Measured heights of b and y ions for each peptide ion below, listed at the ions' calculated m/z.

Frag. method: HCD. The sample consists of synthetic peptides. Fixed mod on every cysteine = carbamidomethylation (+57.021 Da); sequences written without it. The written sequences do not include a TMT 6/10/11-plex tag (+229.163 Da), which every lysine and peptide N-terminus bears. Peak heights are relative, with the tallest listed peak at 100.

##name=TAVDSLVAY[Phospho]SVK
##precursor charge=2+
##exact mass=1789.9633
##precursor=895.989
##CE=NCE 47
peak_mz,Intensity (%),Ion
331.22,91,b1
376.28,69,y1
402.26,91,b2
475.34,15,y2
501.32,29,b3
562.38,17,y3
616.35,100,b4
703.38,61,b5
805.41,4,y4
816.47,25,b6
876.44,4,y5
915.53,13,b7
986.57,4,b8

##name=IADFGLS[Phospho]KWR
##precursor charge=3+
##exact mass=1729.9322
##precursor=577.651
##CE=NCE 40
peak_mz,Intensity (%),Ion
175.12,25,y1
343.25,23,b1
359.73,10,y3++
361.20,6,y2
414.29,12,b2
529.32,100,b3
676.39,6,b4
733.41,16,b5
846.49,3,b6

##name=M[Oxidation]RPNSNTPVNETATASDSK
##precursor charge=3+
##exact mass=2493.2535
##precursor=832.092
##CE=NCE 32
peak_mz,Intensity (%),Ion
376.28,1,y1
463.31,8,y2
523.77,2,b7++
578.33,3,y3
621.83,2,b9++
665.37,8,y4
678.85,1,b10++
736.40,7,y5
743.37,3,b11++
793.89,4,b12++
829.41,3,b13++
832.42,100,y14++
837.45,7,y6
879.94,2,b14++
908.49,5,y7
915.45,2,b15++
1009.54,4,y8
1016.48,1,b17++
1138.58,3,y9
1252.62,2,y10

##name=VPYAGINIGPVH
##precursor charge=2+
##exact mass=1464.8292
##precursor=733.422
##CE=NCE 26
peak_mz,Intensity (%),Ion
156.08,67,y1
255.15,2,y2
329.24,79,b1
352.20,26,y3
409.22,43,y4
426.29,1,b2
522.30,14,y5
569.31,4,y11++
589.35,4,b3
636.35,12,y6
660.39,8,b4
717.41,12,b5
749.43,2,y7
806.45,5,y8
830.50,18,b6
877.49,4,y9
944.54,46,b7
1040.55,3,y10
1057.62,54,b8
1114.65,54,b9
1137.61,100,y11
1211.70,2,b10
1310.77,67,b11